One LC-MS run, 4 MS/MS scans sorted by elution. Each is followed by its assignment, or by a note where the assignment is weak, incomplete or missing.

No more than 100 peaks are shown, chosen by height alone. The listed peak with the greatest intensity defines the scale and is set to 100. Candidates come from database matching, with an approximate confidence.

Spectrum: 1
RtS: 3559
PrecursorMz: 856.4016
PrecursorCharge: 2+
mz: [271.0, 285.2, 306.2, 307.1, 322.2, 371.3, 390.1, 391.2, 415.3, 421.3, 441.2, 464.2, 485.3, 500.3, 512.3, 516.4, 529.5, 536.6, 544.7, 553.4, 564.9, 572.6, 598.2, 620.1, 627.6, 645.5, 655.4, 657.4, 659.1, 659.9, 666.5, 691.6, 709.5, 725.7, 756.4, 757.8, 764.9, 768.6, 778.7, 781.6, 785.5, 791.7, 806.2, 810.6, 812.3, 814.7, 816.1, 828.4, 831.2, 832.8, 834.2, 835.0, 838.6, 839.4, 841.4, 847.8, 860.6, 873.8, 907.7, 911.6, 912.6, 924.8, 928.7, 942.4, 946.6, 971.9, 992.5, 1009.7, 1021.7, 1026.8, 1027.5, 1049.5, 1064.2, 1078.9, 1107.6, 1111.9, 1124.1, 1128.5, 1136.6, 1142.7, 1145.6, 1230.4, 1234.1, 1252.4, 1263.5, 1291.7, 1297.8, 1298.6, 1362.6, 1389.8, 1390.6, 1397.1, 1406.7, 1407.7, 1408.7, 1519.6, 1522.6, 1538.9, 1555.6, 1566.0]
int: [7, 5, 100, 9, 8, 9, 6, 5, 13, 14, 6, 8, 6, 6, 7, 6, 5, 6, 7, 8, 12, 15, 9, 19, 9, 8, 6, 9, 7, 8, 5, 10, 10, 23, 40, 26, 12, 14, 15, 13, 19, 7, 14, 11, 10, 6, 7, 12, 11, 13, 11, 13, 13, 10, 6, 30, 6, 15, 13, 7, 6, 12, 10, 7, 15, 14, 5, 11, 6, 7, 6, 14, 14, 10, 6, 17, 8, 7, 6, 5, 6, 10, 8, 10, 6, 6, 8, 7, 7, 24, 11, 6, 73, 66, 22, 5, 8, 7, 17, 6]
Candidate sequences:
#1 REEELQYTLEDMR, 99%
Modified residues: none
Mass error: +0.2 ppm
Matched intensity: 31%
Measured neutral mass: 1710.789 Da
Order not fixed by the main ion series: E4-L5, Y7-T8, L9-E10, M12-R13
Peak assignments:
* 306.2 = y2
* 1406.7 = b11
* 1407.7 = b11+i
* 847.8 = parent-H2O^2
* 785.5 = b6
* 1555.6 = y12
* 1049.5 = b8
* 421.3 = y3
* 415.3 = b3
* 657.4 = b5
* 1297.8 = y10
* 464.2 = y7^2
* 516.4 = a4
* 1145.6 = b9-NH3
* 1291.7 = b10

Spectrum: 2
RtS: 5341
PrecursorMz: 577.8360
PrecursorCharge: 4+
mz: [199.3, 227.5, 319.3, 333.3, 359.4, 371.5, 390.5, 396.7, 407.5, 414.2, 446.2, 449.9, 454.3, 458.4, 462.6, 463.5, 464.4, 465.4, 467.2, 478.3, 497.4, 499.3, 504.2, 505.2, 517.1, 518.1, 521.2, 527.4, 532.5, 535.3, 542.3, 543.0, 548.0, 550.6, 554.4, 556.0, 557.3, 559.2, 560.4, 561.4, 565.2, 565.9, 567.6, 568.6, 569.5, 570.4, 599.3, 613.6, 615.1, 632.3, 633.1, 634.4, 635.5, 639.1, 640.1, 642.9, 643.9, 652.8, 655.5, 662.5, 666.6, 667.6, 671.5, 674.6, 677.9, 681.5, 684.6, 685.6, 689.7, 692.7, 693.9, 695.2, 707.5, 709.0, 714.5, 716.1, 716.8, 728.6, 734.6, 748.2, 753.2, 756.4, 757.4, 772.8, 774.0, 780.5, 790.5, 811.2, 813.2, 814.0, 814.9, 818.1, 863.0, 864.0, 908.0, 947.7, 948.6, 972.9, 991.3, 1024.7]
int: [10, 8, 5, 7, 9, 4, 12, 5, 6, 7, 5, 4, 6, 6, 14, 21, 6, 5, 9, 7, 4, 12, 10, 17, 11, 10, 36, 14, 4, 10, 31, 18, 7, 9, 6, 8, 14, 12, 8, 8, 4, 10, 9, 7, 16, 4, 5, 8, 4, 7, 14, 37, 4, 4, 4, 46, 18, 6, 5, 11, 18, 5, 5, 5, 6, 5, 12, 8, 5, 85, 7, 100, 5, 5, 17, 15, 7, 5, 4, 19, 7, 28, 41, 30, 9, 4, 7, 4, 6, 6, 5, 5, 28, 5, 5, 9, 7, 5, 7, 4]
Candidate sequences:
#1 LLTSGIVIQVFPLHDSEALKK, 99%
Modified residues: none
Mass error: -2.3 ppm
Matched intensity: 30%
Measured neutral mass: 2307.315 Da
Order not fixed by the main ion series: T3-S4, G5-V7, L13-H14, D15-K21
Peak assignments:
* 695.2 = y19^3
* 692.7 = y12^2
* 642.9 = y11^2
* 521.2 = y9^2
* 542.3 = y14^3
* 756.4 = y13^2
* 569.5 = y10^2
* 947.7 = y17^2
* 790.5 = y7
* 1024.7 = b10

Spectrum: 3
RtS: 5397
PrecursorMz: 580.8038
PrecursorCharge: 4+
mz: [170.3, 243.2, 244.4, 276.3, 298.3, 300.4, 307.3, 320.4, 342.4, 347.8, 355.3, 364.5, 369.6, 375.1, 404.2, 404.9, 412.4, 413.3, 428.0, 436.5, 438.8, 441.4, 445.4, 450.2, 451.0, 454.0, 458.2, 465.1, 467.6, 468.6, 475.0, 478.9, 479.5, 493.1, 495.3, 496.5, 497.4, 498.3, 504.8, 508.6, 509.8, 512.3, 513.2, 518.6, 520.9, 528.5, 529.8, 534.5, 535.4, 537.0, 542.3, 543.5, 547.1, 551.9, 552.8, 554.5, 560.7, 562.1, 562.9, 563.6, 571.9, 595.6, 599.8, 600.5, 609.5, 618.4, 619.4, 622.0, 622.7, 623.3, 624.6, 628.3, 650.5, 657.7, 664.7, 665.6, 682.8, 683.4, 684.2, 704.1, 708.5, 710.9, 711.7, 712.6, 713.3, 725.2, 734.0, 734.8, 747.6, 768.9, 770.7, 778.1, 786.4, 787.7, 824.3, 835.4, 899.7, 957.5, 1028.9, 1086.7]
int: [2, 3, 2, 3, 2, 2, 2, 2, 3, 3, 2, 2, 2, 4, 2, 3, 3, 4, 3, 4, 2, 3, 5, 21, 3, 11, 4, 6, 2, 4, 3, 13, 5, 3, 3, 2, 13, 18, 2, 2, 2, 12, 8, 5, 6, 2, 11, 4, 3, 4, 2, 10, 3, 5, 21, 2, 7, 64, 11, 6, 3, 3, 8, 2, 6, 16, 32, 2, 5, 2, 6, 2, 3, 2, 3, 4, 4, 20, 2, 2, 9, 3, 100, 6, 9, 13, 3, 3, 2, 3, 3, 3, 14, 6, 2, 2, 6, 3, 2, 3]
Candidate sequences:
#1 DLTPNNIM[+15.9949]LGDKDKVTVSCLK, 40%
Measured neutral mass: 2319.186 Da
Peak assignments:
* 450.2 = y4
* 618.4 = y11^2
* 786.4 = b14^2
* 543.5 = b10^2
* 713.3 = b13-H2O^2
* 451.0 = y4+i
* 650.5 = y6

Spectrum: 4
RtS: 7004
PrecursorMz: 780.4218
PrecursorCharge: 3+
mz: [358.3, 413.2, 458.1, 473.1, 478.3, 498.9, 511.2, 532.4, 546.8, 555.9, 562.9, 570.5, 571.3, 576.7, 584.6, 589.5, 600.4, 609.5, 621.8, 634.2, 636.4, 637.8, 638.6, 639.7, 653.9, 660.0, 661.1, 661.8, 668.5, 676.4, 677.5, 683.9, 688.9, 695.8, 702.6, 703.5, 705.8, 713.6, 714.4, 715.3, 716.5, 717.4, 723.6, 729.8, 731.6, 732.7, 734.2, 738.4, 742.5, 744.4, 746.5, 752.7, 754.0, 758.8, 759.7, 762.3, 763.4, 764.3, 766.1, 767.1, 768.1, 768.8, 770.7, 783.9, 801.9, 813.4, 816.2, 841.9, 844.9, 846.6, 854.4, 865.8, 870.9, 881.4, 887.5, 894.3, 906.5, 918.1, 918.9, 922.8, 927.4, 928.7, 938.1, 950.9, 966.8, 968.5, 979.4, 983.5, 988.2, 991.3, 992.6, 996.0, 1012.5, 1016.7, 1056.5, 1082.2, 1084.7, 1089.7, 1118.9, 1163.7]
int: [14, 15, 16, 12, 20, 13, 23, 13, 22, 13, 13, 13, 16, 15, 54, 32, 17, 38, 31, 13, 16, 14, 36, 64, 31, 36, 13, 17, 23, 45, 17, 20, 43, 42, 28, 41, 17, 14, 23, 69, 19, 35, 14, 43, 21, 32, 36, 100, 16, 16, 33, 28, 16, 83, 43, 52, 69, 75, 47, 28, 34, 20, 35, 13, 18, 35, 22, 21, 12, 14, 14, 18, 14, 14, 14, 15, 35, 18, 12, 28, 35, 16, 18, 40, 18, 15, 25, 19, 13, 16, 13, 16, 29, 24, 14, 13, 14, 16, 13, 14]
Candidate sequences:
#1 [Gln->pyro-Glu]-QLASLLEGTSDQSVVIPNLFPK, 90%
Modified residues: cyclisation to pyroglutamate on the N-terminus
Mass error: +0.7 ppm
Matched intensity: 15%
Measured neutral mass: 2338.244 Da
Order not fixed by the main ion series: Q1-L6, G8-S10, Q12-V14, V15-I16, P17-K22
Peak assignments:
* 738.4 = b7
* 715.3 = y6
* 609.5 = b6
* 927.4 = y8
* 813.4 = b16^2
* 621.8 = y11^2
* 478.3 = b5-H2O
* 983.5 = b10
* 716.5 = y6+i
* 600.4 = y5-H2O

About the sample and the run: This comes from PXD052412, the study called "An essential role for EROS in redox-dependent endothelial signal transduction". In terms of species, the sample is from Homo sapiens. Conditions of this sample: strain: HUVEC; material: cells. Digestion: trypsin. MS2 spectra: CID, acquired on LTQ Orbitrap Elite. Fragments were measured at unit resolution, so match them within 0.5 m/z.